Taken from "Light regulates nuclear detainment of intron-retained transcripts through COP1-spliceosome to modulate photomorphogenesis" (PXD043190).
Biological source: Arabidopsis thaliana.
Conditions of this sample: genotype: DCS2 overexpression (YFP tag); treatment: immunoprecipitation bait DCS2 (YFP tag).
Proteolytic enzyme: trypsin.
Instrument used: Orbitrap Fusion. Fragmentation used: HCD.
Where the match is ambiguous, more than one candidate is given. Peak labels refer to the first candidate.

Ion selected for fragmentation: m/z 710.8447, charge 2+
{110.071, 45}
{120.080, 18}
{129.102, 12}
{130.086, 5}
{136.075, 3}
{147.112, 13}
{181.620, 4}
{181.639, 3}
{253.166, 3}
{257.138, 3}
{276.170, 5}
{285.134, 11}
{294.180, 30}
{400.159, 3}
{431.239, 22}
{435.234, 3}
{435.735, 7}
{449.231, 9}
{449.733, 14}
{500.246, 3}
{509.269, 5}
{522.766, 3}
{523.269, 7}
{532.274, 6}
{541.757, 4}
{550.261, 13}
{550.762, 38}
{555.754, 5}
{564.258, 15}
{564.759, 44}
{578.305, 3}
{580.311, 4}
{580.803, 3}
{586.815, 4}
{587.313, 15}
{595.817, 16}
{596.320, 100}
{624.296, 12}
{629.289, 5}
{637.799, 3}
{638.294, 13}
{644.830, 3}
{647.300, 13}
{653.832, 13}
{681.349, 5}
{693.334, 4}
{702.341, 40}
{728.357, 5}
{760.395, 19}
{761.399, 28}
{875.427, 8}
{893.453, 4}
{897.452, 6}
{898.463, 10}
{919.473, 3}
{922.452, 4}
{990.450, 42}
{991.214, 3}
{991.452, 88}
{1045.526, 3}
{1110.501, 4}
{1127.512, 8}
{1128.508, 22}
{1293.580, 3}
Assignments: 147.112 y1, 294.180 y2, 431.239 y3, 693.334 y5, 595.817 y9²⁺, 500.246 b4, 629.289 b5, 728.357 b6, 875.427 b7, 990.450 b8, 1127.512 b9, 564.258 b9²⁺, 637.799 b10²⁺, 129.102 y1-H2O, 130.086 y1-NH3, 276.170 y2-H2O, 586.815 y9-H2O²⁺, 587.313 y9-NH3²⁺, 400.159 int FDH, 110.071 imm. H, 120.080 imm. F
Top hit: DDIREVFDHFK, firm
Formula: C64H93N17O20 | Monoisotopic mass: 1419.6783 Da | Precursor mass error: -2.4 ppm | Intensity explained: 32% | Bond coverage: 8 of 10 | Protein match: DEAD-box ATP-dependent RNA helicase 35 (RH35, Q9LU46) | Position in protein: 321-331 | Taxon: Arabidopsis thaliana | Peptide ends: one end was not made by the enzyme | Residues the ladder does not order: I3-R4